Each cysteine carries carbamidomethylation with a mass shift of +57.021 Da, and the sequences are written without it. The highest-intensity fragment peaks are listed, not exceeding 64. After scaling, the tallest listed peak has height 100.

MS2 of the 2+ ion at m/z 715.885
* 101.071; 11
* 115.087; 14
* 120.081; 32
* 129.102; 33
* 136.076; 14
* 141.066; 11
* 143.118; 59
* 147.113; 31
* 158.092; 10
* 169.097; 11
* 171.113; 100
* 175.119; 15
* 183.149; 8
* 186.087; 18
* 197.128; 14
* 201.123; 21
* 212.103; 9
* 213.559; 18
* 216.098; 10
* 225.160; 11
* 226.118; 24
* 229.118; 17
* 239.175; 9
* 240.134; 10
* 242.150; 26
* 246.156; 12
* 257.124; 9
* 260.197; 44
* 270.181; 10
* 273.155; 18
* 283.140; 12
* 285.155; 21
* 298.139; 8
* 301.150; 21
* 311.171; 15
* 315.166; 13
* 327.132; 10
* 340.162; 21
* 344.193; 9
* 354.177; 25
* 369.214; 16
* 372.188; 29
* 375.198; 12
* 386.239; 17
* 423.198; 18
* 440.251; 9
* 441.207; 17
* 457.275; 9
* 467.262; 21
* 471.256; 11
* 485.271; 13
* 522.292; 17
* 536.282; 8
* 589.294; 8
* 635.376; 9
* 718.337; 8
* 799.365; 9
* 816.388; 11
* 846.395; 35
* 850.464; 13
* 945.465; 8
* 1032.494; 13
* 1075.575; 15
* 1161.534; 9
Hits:
1. VAANPQNTIFDIK (secure, 99%)
Modifications: none; Explained intensity: 42%; Bonds covered: 8 of 12; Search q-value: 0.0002; Source protein: Endoplasmic reticulum chaperone BiP (KAR2, P16474); Location: 105-117; Taxon: Saccharomyces cerevisiae; Specificity: one end was not made by the enzyme; Stretches of unproven order: V1-A2, P5-Q6, N7-T8, F10-D11
Ions assigned:
101.071  imm Q
120.081  imm F
129.102  y1-H2O
143.118  a2
147.113  y1
171.113  b2
242.150  b3
257.124  int(AAN)
260.197  y2
283.140  int(ANP)
340.162  int(NPQ)
354.177  int(AANP)
441.207  int(PQNT)
522.292  y4
635.376  y5
850.464  y7
1075.575  y9

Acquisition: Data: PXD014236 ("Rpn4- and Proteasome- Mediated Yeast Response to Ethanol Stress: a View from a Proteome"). The sample was prepared from Saccharomyces cerevisiae. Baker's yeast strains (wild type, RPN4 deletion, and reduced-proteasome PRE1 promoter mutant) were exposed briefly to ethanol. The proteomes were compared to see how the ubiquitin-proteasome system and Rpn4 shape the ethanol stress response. Recorded for this sample: medium: YPD. Peptides were generated by digestion with trypsin. The measurements were made on Q Exactive HF.